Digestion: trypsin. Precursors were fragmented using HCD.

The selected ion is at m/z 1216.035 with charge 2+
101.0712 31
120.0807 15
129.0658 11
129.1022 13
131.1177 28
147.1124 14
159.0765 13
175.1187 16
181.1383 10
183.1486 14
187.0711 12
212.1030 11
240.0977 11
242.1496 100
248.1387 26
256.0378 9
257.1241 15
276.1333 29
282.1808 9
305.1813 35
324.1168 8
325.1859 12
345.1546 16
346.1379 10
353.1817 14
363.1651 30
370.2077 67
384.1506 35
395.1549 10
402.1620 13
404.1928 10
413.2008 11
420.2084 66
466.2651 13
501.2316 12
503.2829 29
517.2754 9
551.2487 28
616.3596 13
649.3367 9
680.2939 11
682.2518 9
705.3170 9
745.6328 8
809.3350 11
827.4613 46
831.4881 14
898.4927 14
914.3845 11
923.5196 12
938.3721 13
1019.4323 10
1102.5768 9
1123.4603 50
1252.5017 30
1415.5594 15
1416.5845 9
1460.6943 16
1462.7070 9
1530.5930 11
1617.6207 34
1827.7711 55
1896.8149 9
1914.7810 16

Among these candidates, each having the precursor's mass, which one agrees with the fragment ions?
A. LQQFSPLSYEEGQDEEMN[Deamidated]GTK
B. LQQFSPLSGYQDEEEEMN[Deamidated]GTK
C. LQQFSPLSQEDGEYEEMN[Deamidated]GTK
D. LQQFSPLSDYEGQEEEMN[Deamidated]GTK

Answer: D
Ion matches (b and y): 14 for A, 15 for B, 14 for C and 18 for D.

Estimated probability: 0.99
Matched peaks: [(101.0712, "immonium Q"), (120.0807, "immonium F"), (129.1022, "y1-H2O"), (147.1124, "y1"), (159.0765, "internal GT"), (187.0711, "internal EG"), (242.1496, "b2"), (248.1387, "internal QF-CO"), (257.1241, "internal QQ"), (276.1333, "internal QF"), (305.1813, "y3"), (345.1546, "internal QFS-H2O"), (353.1817, "b3-NH3"), (363.1651, "internal QFS"), (370.2077, "b3"), (404.1928, "internal QQF"), (413.2008, "internal PLSD"), (420.2084, "y4"), (517.2754, "b4"), (551.2487, "y5"), (680.2939, "y6"), (809.3350, "y7"), (914.3845, "y16^2"), (938.3721, "y8"), (1123.4603, "y10"), (1252.5017, "y11"), (1415.5594, "y12"), (1530.5930, "y13"), (1617.6207, "y14"), (1827.7711, "y16"), (1914.7810, "y17")]